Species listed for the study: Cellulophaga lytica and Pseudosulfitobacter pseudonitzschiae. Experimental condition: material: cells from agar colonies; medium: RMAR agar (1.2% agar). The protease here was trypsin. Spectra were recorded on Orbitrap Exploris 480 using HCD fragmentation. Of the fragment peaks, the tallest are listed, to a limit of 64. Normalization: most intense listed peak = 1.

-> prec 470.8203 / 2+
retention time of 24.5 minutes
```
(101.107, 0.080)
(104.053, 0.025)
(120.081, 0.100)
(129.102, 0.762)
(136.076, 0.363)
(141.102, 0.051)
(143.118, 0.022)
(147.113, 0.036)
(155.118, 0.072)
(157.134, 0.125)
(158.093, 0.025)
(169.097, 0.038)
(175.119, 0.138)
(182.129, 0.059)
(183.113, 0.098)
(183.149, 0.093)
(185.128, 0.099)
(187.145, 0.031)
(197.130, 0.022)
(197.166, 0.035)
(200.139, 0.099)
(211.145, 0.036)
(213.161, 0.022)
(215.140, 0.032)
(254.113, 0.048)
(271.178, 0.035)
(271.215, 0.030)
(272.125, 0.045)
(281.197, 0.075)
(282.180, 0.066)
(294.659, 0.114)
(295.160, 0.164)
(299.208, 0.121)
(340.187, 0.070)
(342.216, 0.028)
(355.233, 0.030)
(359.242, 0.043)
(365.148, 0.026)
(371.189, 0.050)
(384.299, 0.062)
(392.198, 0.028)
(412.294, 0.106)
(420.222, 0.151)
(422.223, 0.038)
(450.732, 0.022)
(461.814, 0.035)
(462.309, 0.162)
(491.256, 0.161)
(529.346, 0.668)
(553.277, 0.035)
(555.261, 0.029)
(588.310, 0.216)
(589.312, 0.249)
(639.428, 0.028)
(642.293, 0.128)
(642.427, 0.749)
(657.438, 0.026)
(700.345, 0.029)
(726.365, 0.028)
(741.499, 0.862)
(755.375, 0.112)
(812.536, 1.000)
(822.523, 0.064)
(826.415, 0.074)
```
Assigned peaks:
175.119 y1 +R
359.242 y3 +AL
529.346 y5 +GL
642.427 y6 +L
741.499 y7 +V
812.536 y8 +A
200.139 b2 +KA
299.208 b3 +V
412.294 b4 +L
158.093 y1-NH3
271.178 y2-NH3
342.216 y3-NH3
182.129 b2-H2O
183.113 b2-NH3
281.197 b3-H2O
282.180 b3-NH3
101.107 a1
271.215 a3
384.299 a4
461.814 prec-H2O^2
462.309 prec-NH3^2
157.134 internal LA-CO
185.128 internal LA
213.161 internal VL
355.233 internal LGLA
Leading candidate: KAVLGLALR [high, 99%]
Modifications: none
Formula: C43H81N13O10
Precursor error: +3.3 ppm
Bond coverage: 6 of 8
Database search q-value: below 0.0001
From protein: Glucosamine-6-phosphate deaminase (Celly_2044, F0RDV5)
Protein's organism: Cellulophaga lytica
Order taken from the database: G5-L6, A7-L8